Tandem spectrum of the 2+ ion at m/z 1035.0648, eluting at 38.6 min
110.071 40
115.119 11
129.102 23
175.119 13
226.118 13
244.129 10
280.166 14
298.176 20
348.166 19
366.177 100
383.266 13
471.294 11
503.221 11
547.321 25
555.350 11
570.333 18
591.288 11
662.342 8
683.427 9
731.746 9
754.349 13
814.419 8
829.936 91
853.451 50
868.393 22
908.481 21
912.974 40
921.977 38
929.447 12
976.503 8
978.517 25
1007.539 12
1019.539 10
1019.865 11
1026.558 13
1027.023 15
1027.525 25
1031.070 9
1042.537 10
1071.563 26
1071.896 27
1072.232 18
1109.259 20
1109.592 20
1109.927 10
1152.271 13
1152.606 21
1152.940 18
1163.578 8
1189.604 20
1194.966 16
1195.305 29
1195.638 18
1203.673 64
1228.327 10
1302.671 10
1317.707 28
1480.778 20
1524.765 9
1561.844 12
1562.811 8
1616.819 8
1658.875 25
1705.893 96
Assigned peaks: 110.07 H immonium, 175.12 y1, 280.17 b3-H2O, 298.18 b3, 570.33 y5, 683.43 y6, 829.94 y14²⁺, 978.52 y17²⁺, 1026.56 precursor-NH3²⁺, 1658.88 y14
Best candidate: IPSLPPDTEWHLIGPLQR (high, 90%)
Modified residues: none
Molecular formula: C96H149N25O26
Precursor mass error: +2.2 ppm
Explained intensity: 19%
Backbone bonds with an ion: 6 of 17
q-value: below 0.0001
From protein: Pyridoxal phosphate homeostasis protein (Amuc_1763, B2UMM5)
Protein's organism: Akkermansia muciniphila
Measured neutral mass: 2068.115 Da
Stretches of unproven order: P2-S3, P5-L12, G14-Q17
Likely interfering peptide: DIHPQYNPVVFVDITTGR (2+), giving 366.18 b3, 547.32 y5, 591.29 b5, 662.34 y6, 754.35 b6, 868.39 b7, 908.48 y8, 1163.58 b10, 1203.67 y11, 1317.71 y12, 1480.78 y13, 1705.89 y15

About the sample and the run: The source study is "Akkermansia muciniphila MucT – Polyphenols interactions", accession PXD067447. Species of origin: Akkermansia muciniphila ATCC BAA-835. Recorded for this sample: strain: MucT (ATCC BAA-835); material: cells; medium: basal medium; treatment: vehicle control; time: 21 h. The protease used was trypsin. For these measurements the instrument was Orbitrap Exploris 480 and fragmentation was done by HCD.